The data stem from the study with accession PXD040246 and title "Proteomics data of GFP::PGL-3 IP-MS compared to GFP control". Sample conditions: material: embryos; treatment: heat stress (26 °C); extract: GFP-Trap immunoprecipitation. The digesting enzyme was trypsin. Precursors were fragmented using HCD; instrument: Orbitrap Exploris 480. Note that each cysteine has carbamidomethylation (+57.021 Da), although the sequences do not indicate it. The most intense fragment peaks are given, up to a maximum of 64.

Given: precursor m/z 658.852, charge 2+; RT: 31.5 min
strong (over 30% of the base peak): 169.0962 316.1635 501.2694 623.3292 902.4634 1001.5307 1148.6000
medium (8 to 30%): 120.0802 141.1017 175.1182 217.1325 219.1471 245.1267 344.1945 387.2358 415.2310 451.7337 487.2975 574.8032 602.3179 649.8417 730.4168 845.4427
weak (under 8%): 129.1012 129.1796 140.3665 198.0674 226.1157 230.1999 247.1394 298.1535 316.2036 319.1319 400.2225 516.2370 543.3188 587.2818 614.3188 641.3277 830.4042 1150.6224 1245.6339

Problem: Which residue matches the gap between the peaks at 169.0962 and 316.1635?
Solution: Observed difference: 147.0673. Matching residue: phenylalanine (F). Residue mass: 147.0684.

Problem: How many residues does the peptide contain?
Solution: It has 12 residues.

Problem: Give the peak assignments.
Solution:
175.1182,y1 +R
487.2975,y4 +VNV
602.3179,y5 +D
730.4168,y6 +K
845.4427,y7 +D
902.4634,y8 +G
451.7337,y8++
1001.5307,y9 +V
501.2694,y9++
1148.6000,y10 +F
574.8032,y10++
623.3292,y11++ +P
169.0962,b2 +AP
316.1635,b3 +F
415.2310,b4 +V
587.2818,b6 +GD
830.4042,b8 +KD
614.3188,y11-H2O++
298.1535,b3-H2O
141.1017,a2
387.2358,a4
649.8417,precursor-H2O++
217.1325,int. PF-CO
245.1267,int. PF
344.1945,int. PFV
120.0802,Imm-F

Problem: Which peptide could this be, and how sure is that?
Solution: APFVGDKDVNVR (confidence 0.99)

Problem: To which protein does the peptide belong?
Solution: Zygote defective protein 9 (zyg-9, G5EEM5), residues 814 to 825.

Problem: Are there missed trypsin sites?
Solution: Yes: after K7 (1 in all).